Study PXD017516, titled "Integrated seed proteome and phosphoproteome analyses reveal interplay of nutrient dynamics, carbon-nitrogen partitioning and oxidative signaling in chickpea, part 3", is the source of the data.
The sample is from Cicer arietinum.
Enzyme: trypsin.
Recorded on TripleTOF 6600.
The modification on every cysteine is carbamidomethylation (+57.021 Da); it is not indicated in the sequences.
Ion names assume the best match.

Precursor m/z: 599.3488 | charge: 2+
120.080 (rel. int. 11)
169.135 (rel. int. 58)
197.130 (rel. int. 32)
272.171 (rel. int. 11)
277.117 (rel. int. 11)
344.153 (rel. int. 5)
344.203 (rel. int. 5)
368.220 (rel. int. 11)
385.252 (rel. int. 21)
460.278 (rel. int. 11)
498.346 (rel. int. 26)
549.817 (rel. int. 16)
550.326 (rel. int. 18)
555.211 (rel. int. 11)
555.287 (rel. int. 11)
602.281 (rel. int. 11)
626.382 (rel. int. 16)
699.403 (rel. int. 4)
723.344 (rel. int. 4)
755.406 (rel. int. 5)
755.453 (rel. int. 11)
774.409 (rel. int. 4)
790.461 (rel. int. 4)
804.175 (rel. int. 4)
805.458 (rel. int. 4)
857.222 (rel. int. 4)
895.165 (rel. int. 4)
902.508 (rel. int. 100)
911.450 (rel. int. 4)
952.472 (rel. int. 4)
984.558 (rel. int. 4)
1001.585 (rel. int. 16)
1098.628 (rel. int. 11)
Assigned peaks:
* 120.080 = imm F
* 169.135 = a2
* 197.130 = b2
* 272.171 = y2
* 277.117 = internal FE
* 385.252 = y3
* 498.346 = y4
* 549.817 = y9 2+
* 755.453 = y6
* 902.508 = y7
* 984.558 = y8-NH3
* 1001.585 = y8
* 1098.628 = y9
Ranked matches:
1) VPVFEQLLPR [very likely]
Modifications: none; Formula: C57H92N14O14; Monoisotopic mass: 1196.6917 Da; Precursor mass error: -7.3 ppm; Matched intensity: 69%; Cleavages seen: 7 of 9; Organism: Cicer arietinum; Observed mass: 1196.683 Da; Order not fixed by the main ion series: E5-Q6, P9-R10